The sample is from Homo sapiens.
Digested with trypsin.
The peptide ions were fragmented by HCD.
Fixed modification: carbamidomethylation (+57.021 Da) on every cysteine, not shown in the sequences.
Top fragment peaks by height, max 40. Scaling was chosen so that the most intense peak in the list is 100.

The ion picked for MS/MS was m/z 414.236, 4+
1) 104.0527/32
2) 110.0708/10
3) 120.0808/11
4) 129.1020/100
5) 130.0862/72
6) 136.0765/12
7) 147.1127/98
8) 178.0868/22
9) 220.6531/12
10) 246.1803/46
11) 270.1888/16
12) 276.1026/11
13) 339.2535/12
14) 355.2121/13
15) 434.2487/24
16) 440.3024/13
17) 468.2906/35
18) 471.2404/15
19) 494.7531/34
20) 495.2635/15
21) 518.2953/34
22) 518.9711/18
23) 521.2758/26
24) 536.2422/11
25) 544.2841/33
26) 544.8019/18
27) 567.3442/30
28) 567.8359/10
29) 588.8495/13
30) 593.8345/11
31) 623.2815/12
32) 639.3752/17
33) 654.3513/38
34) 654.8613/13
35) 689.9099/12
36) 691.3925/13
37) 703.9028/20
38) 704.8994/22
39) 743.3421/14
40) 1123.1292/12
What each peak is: 147.1127 -> y1 +K; 246.1803 -> y2 +V; 434.2487 -> y4 +GM; 521.2758 -> y5 +S; 494.7531 -> y9^2; 544.2841 -> y10^2 +V; 518.2953 -> y14^3; 355.2121 -> b3 +TPR; 468.2906 -> b4 +I; 129.1020 -> y1-H2O; 130.0862 -> y1-NH3; 276.1026 -> SGM internal; 104.0527 -> Imm-M; 110.0708 -> Imm-H
Suggested sequence: TPRIVVSRSHSGMVK (0.99)
Mods: none; Monoisotopic mass: 1652.9144 Da; Intensity explained: 58%; Protein's organism: Homo sapiens; Residues whose order the peaks leave open: P2-R3, S7-H10, G12-M13